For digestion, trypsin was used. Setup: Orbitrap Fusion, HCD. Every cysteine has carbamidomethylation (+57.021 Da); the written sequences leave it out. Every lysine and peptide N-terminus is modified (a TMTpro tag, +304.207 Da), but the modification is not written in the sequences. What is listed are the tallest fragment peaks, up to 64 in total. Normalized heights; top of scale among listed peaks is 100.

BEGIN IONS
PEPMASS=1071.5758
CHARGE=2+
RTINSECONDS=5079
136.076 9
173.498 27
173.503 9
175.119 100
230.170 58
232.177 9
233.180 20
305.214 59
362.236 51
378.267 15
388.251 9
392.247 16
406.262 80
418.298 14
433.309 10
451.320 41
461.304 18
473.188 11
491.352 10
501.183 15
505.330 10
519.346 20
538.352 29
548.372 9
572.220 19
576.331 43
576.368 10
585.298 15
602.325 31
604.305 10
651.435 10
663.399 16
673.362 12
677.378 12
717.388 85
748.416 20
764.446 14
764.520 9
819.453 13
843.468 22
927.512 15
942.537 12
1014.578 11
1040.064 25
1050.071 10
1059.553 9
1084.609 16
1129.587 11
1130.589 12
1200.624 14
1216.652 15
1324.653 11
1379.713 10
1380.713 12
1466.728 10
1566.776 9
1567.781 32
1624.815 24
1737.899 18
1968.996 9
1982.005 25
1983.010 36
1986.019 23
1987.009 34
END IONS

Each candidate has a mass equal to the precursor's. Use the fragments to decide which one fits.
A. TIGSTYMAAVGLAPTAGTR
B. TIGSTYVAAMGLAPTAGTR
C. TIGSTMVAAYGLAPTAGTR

A

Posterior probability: 99%
Assigned peaks: 136.076: imm(Y), 175.119: y1, 305.214: whole tag, 378.267: a1, 406.262: b1, 491.352: a2, 519.346: b2, 548.372: a3, 576.368: b3, 585.298: y6-NH3, 602.325: y6, 663.399: b4, 673.362: y7, 764.446: b5, 843.468: y9, 927.512: b6, 942.537: y10, 1084.609: y12, 1129.587: b8, 1130.589: b8 M+1, 1200.624: b9